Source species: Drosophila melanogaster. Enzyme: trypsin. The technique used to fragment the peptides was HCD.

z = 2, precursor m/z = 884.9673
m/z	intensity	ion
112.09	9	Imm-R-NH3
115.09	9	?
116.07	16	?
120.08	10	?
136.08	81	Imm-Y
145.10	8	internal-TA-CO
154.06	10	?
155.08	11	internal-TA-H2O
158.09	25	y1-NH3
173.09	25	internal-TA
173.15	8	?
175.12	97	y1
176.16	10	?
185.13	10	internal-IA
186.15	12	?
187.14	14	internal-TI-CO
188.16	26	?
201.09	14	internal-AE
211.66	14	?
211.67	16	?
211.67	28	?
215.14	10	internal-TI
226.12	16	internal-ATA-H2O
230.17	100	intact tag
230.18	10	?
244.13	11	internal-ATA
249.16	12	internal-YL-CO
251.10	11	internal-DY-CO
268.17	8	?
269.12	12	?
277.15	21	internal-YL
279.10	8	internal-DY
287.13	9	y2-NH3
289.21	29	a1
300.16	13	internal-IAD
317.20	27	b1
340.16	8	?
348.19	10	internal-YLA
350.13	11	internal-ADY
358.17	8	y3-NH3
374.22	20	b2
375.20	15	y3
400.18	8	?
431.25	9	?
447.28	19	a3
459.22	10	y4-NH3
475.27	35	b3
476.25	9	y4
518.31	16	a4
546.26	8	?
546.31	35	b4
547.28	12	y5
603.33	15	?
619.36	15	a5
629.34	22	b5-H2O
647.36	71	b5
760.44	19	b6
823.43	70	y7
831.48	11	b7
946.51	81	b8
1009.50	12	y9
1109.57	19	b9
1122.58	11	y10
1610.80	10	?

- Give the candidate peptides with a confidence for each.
  (+229.16)-SGTATIADYLATAER (almost certain, 99%)